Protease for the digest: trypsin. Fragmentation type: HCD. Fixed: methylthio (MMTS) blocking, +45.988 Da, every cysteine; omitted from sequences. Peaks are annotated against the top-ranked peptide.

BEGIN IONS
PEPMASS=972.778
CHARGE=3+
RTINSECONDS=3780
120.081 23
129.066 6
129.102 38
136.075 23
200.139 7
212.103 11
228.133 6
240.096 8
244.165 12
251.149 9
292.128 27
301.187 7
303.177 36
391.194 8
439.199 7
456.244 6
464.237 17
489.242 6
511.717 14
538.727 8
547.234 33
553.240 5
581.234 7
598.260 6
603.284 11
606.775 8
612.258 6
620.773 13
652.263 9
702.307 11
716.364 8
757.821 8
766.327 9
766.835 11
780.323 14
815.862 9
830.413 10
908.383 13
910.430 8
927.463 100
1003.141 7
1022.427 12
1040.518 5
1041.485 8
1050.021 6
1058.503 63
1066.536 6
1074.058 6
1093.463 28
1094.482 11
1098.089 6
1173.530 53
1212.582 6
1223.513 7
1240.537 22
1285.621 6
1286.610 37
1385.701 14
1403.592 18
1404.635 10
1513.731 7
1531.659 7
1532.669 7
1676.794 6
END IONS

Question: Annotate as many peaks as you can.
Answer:
303.177: y2
489.242: y4
603.284: y5
716.364: y6
830.413: y7
927.463: y8
464.237: y8^2+
1058.503: y9
1173.530: y10
1286.610: y11
1385.701: y12
1513.731: y13
1676.794: y14
581.234: b5
652.263: b6
780.323: b7
908.383: b8
1022.427: b9
511.717: b9^2+
1093.463: b10
547.234: b10^2+
1240.537: b11
620.773: b11^2+
1403.592: b12
702.307: b12^2+
1531.659: b13
766.327: b13^2+
815.862: b14^2+
910.430: y8-17
1041.485: y9-17
538.727: b10-17^2+
1223.513: b11-17
612.258: b11-17^2+
757.821: b13-17^2+
200.139: int. QV-28
212.103: int. PN
228.133: int. QV
292.128: int. YQ
391.194: int. YQV
439.199: int. FYQ
456.244: int. QVLN[Deamidated]
120.081: imm F
136.075: imm Y
766.835: b13^2+ isotope
1532.669: b13 isotope

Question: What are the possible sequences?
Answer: AQHDEAQQNAFYQVLN[Deamidated]MPNLNADQR (secure)

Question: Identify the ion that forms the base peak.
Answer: mz=927.463; ion=y8; description=the last 8 residues (PNLNADQR), charge 1+

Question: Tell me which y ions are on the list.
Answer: y2, y4, y5, y6, y7, y8, y9, y10, y11, y12, y13 and y14.